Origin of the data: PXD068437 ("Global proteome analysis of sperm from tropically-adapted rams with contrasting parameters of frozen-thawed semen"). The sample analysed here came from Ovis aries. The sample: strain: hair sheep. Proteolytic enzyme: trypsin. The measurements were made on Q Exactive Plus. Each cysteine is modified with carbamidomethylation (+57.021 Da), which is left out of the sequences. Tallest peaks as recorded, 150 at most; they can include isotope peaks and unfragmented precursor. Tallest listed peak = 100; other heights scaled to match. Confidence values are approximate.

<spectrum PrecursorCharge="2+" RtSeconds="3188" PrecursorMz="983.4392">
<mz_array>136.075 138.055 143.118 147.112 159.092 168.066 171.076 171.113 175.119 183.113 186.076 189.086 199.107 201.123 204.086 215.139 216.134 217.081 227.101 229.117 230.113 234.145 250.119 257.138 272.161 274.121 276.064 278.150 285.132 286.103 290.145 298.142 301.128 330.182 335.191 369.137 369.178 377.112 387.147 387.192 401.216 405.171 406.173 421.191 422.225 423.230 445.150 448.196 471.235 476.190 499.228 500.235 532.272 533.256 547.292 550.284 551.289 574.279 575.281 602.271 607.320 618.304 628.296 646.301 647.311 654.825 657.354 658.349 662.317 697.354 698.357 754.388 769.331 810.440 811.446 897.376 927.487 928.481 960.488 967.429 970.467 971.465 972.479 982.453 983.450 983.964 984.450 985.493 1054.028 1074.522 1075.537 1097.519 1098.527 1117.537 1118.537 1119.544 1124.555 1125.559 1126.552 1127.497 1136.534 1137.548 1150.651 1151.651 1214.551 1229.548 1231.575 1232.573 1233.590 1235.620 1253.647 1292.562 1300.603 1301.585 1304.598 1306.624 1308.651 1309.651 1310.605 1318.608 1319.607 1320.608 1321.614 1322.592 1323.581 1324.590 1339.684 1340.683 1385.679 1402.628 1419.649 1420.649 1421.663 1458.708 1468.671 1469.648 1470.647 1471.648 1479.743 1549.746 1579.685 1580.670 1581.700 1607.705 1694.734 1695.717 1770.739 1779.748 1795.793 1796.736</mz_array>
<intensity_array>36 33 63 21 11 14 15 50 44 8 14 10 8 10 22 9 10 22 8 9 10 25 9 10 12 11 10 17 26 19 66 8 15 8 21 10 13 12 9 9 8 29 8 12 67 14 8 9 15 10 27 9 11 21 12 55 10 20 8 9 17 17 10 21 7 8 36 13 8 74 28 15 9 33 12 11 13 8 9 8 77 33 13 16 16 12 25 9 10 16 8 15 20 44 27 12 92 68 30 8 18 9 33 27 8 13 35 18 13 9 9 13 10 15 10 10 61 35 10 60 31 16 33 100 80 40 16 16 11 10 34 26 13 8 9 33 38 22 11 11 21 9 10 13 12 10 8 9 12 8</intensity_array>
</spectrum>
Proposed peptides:
1. AVTDCTSNFCLFQSTSK | high, 99%
Mods: only the fixed ones
Molecular formula: C82H128N22O30S2
Calculated mass: 1964.8608 Da
Share of listed intensity explained: 35%
Cleavages seen: 15 of 16
Precursor neutral mass: 1964.864 Da
Residues whose order the peaks leave open: A1-V2
Assigned peaks: 143.118 a2, 147.112 y1, 171.113 b2, 216.134 y2-H2O, 234.145 y2, 272.161 b3, 335.191 y3, 369.178 b4-H2O, 377.112 TDC internal, 387.192 b4, 421.191 FCL internal, 422.225 y4, 423.230 y4 M+1, 532.272 y5-H2O, 533.256 y5-NH3, 550.284 y5, 551.289 y5 M+1, 697.354 y6, 698.357 y6 M+1, 810.440 y7, 811.446 y7 M+1, 970.467 y8, 971.465 y8 M+1, 1117.537 y9, 1118.537 y9 M+1, 1119.544 y9 M+2, 1214.551 y10-NH3, 1231.575 y10, 1232.573 y10 M+1, 1300.603 y11-H2O, 1301.585 y11-NH3, 1318.608 y11, 1319.607 y11 M+1, 1320.608 y11 M+2, 1402.628 y12-NH3, 1419.649 y12, 1420.649 y12 M+1, 1421.663 y12 M+2, 1579.685 y13, 1694.734 y14, 1795.793 y15